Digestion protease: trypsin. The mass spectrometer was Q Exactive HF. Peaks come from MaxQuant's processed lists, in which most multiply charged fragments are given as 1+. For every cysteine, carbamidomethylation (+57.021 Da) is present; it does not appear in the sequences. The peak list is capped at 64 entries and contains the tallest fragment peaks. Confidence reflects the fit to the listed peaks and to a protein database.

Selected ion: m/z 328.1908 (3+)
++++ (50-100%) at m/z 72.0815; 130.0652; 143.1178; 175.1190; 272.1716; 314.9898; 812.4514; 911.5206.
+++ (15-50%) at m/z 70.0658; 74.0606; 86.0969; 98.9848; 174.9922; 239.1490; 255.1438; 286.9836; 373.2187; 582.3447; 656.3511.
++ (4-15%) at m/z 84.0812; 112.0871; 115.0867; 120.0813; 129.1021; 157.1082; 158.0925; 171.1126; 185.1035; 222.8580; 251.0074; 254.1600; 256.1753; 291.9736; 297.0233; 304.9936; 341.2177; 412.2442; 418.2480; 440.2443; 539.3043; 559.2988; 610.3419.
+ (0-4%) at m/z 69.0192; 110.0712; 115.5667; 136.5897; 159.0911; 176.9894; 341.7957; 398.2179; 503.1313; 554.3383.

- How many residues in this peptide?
  8 residues.

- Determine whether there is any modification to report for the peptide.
  Negative.

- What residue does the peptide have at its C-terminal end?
  Residue: arginine (R).

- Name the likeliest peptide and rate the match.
  AVRPWTPR [99%]

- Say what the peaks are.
  175.1190 = y1; 272.1716 = y2; 136.5897 = y2^2+; 373.2187 = y3; 559.2988 = y4; 656.3511 = y5; 812.4514 = y6; 911.5206 = y7; 171.1126 = b2; 610.3419 = b5; 157.1082 = y1-H2O; 158.0925 = y1-NH3; 254.1600 = y2-H2O; 255.1438 = y2-NH3; 398.2179 = y6-NH3^2+; 143.1178 = a2; 256.1753 = internal VR; 70.0658 = Imm-P; 72.0815 = Imm-V; 74.0606 = Imm-T; 112.0871 = Imm-R-NH3; 159.0911 = Imm-W

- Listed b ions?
  b2 and b5.

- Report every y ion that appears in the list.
  y1, y2, y3, y4, y5, y6 and y7.